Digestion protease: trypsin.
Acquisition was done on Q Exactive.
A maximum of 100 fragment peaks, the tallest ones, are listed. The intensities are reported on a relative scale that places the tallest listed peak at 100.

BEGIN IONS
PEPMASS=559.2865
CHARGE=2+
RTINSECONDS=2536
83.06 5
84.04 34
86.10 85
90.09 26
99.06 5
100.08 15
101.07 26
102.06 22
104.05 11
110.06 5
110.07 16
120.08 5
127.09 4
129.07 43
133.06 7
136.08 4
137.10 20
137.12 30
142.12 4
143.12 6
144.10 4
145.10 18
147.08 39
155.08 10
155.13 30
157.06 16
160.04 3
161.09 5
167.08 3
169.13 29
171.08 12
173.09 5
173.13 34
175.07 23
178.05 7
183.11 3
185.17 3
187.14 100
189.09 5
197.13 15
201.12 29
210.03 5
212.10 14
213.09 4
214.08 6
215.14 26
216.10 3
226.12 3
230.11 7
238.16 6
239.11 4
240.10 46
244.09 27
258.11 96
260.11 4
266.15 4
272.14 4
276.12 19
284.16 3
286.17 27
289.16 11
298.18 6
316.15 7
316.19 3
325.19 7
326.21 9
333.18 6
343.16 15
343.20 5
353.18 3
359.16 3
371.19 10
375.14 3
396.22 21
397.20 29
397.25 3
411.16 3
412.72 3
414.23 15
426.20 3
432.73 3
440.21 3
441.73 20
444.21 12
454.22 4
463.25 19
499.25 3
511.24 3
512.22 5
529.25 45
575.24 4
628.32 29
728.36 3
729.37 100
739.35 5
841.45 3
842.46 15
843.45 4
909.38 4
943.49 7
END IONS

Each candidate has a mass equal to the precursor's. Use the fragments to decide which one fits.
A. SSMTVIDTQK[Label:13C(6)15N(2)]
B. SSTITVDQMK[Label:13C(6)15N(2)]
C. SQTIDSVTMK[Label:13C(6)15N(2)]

The peptide is SSTITVDQMK[Label:13C(6)15N(2)] (B). Matching b and y ions: 3 for A, 10 for B and 3 for C.

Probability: 0.99
Matched peaks:
155.13	y1+
286.17	y2+
414.23	y3+
529.25	y4+
628.32	y5+
729.37	y6+
842.46	y7+
943.49	y8+
175.07	b2+
276.12	b3+
137.12	y1-H2O+
396.22	y3-H2O+
397.20	y3-NH3+
511.24	y4-H2O+
412.72	y7-H2O++
463.25	y8-H2O++
157.06	b2-H2O+
258.11	b3-H2O+
371.19	b4-H2O+
147.08	a2+
161.09	internal ST-CO
171.08	internal ST-H2O
173.13	internal TV-CO
183.11	internal TV-H2O
187.14	internal TI-CO
189.09	internal ST
197.13	internal TI-H2O
201.12	internal TV
215.14	internal TI
216.10	internal DQ-CO
244.09	internal DQ
260.11	internal QM
298.18	internal TIT-H2O
316.15	internal TVD
316.19	internal TIT
343.16	internal VDQ
375.14	internal DQM
444.21	internal TVDQ
84.04	imm Q-NH3
86.10	imm L/I
101.07	imm Q
104.05	imm M